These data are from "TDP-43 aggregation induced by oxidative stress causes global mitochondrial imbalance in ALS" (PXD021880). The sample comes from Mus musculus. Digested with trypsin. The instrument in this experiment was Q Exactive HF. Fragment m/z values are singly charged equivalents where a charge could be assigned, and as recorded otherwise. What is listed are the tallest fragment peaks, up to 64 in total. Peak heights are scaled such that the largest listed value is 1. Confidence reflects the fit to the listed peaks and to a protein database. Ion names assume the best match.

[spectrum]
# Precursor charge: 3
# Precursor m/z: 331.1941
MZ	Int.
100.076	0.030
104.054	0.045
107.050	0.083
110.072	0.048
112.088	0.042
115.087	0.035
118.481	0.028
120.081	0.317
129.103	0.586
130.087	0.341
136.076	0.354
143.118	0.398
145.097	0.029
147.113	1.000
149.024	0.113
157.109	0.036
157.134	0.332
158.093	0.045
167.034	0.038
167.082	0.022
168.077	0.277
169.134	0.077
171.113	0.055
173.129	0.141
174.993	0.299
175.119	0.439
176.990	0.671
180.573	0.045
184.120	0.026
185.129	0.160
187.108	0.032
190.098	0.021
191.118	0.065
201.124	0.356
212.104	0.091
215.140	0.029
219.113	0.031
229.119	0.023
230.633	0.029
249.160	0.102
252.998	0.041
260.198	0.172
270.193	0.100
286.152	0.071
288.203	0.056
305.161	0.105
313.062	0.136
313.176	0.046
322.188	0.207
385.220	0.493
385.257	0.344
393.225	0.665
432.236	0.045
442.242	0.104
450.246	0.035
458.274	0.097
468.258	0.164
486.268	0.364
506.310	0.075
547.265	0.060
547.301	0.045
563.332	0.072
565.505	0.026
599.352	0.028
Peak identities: 175.119: y1 +R, 322.188: y2 +F, 393.225: y3 +A, 506.310: y4 +L, 270.193: b2 +RL, 385.220: b3 +D, 486.268: b4 +T, 599.352: b5 +L, 157.109: y1-H2O, 158.093: y1-NH3, 305.161: y2-NH3, 468.258: b4-H2O, 458.274: a4, 112.088: R-NH3 immonium, 120.081: F immonium
Candidates:
- RLDTLAFR | 99%
Monoisotopic mass: 990.5611 Da
Explained intensity: 30%
Source protein: Round spermatid basic protein 1-like (Rsbn1l, D3Z0K6)
Position in protein: 317-324
Observed mass: 990.560 Da
Order taken from the database: R1-L2